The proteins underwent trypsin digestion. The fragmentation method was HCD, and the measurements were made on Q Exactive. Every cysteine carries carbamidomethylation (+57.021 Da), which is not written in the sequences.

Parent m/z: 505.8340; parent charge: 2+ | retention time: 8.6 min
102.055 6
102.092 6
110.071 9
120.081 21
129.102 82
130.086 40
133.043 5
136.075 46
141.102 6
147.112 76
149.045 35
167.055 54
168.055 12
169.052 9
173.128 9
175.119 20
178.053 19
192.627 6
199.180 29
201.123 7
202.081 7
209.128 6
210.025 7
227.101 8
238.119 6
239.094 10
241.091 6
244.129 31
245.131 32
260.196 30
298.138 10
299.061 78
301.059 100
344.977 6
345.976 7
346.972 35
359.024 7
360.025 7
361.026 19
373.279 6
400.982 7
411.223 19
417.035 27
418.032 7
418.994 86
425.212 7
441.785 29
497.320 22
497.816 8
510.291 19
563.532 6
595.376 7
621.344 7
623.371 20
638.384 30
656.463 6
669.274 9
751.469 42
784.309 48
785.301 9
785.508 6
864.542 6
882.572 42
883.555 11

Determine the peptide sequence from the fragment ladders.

Charge 2+ and m/z 505.8340 put the neutral mass of the precursor at 1009.653 Da.

The y ladder begins at 19.018 (water plus a proton) and is read from the C-terminus:
y1 147.112: +128.094 = K
y2 260.196: +113.084 = L/I
y3 373.279: +113.083 = L/I
y(n) 656.463: +283.184 = an open gap
y(n) 785.508: +129.045 = E
y(n) 882.572: +97.064 = P
The gap from the last y ion to the whole peptide (MH+) is 128.09, which corresponds to K

Here is the b series, read from the N-terminus and starting from a proton (1.007):
b(n) 638.384: +637.377 = an open gap
b(n) 751.469: +113.085 = L/I
b(n) 864.542: +113.073 = L/I
Last b -> MH+ - H2O (whole peptide): 128.11 = K

From these steps alone: KPE(283.184 Da)LLK. Mass does not tell L from I, so L stands for either.

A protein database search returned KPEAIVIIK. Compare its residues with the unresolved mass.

283.184 = AIV (calculated 283.190)
Peptide mass: 1009.654 Da (calculated).

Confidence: 0.99
Annotation:
E immonium: 102.055
y1-18: 129.102
y1-17: 130.086
y1: 147.112
b2-17: 209.128
y2: 260.196
internal PEA: 298.138
y3: 373.279
internal PEAI: 411.223
y8^2: 441.785
precursor-17^2: 497.320
internal PEAIV: 510.291
internal PEAIVI: 623.371
b6: 638.384
y6: 656.463
b7: 751.469
y7: 785.508
b8: 864.542
y8: 882.572